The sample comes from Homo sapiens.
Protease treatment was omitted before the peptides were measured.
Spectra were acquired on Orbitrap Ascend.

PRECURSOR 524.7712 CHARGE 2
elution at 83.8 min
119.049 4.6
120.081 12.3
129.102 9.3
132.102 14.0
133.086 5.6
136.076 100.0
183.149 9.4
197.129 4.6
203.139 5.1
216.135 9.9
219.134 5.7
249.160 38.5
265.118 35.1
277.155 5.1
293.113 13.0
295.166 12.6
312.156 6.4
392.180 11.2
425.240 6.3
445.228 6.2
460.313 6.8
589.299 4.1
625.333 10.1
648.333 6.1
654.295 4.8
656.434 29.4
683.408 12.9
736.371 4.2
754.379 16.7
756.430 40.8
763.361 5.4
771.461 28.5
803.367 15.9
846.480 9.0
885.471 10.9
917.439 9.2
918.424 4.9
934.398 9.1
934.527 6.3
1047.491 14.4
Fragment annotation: y1 +L = 132.102; y2 +Y = 295.166; y6 = 756.430; y7 +E = 885.471; b2 +YE = 293.113; b6 = 754.379; b7 +Y = 917.439; b5-H2O = 589.299; b6-H2O = 736.371; a2 = 265.118; internal SK = 216.135; Imm-F = 120.081; Imm-Y = 136.076
Call: YESKVFYL [99%]
PTMs: none | Formula: C52H73N9O14 | Calculated monoisotopic mass: 1047.5277 Da | Precursor error: +0.1 ppm | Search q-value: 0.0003 | Stretches of unproven order: S3-F6
Probably co-isolated: LYDPVISKL, 2+, precursor 524.31. Ions: b2 = 277.155; b3 = 392.180; y4 = 460.313; y6 = 656.434; y7 = 771.461; y8 = 934.527